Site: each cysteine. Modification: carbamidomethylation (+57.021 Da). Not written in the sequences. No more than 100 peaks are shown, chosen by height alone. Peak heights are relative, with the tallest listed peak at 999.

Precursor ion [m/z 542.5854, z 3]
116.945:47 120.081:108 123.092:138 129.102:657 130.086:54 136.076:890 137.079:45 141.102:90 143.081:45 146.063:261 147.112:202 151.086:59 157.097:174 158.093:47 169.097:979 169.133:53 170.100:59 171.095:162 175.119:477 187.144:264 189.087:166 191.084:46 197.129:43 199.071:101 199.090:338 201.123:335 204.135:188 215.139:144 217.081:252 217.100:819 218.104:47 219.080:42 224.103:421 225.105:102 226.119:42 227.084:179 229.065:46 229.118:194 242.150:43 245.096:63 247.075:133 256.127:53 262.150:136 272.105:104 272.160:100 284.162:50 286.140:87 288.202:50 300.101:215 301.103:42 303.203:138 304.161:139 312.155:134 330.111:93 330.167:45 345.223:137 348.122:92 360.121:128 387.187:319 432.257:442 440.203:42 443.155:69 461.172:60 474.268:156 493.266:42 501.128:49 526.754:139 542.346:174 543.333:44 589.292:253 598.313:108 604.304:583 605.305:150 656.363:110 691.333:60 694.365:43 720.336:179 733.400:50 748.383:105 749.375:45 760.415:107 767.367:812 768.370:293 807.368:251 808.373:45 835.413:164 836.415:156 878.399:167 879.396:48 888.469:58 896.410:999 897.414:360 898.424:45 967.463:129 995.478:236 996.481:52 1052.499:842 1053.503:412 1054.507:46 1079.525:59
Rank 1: [Acetyl]-AMDTLGVEYGDKER [0.85] or something else [0.15]
PTMs: acetylation on the N-terminus; Chemical formula: C68H108N18O26S; Calculated mass: 1624.7403 Da; Error: -3.6 ppm; Explained intensity: 64%; Backbone bonds with an ion: 11 of 13; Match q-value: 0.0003; Source protein: Guanine nucleotide-binding protein G(o) subunit alpha (Gnao1, P18872); Residues: 87-100; Taxon: Mus musculus; Stretches of unproven order: A1-M2, G10-D11
Ion assignments: y1 at 175.119; y2 at 304.161; y3 at 432.257; y5 at 604.304; y6 at 767.367; y7 at 896.410; y8 at 995.478; y9 at 1052.499; y9²⁺ at 526.754; y12²⁺ at 691.333; b2 at 245.096; b3 at 360.121; b4 at 461.172; y1-NH3 at 158.093; y7-H2O at 878.399; b2-H2O at 227.084; b4-H2O at 443.155; a2 at 217.100; int GV-CO at 129.102; int GV at 157.097; int TL-CO at 187.144; int DT-CO at 189.087; int TL-H2O at 197.129; int DT-H2O at 199.071; int VE-CO at 201.123; int TL at 215.139; int DT at 217.081; int MD-CO at 219.080; int VE at 229.118; int MD at 247.075; int TLG at 272.160; int GVE at 286.140; int DTL-H2O at 312.155; int MDT-H2O at 330.111; int DTL at 330.167; int MDT at 348.122; int DTLG at 387.187; Y immonium at 136.076; Y immonium 13C at 137.079; a2 13C at 218.104; y5 13C at 605.305; y6 13C at 768.370; y7-H2O 13C at 879.396; y7 13C at 897.414; y7 13C2 at 898.424; y8 13C at 996.481; y9 13C at 1053.503; y9 13C2 at 1054.507

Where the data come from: The sample was obtained from Mus musculus. Experimental condition: material: whole brain lysate immunoprecipitate; treatment: anti-Gαo IP, GDP; dose: 100 µM nucleotide; extract: gel plug in-gel tryptic digest. For digestion, trypsin was used. Measured on Q Exactive Plus (HCD).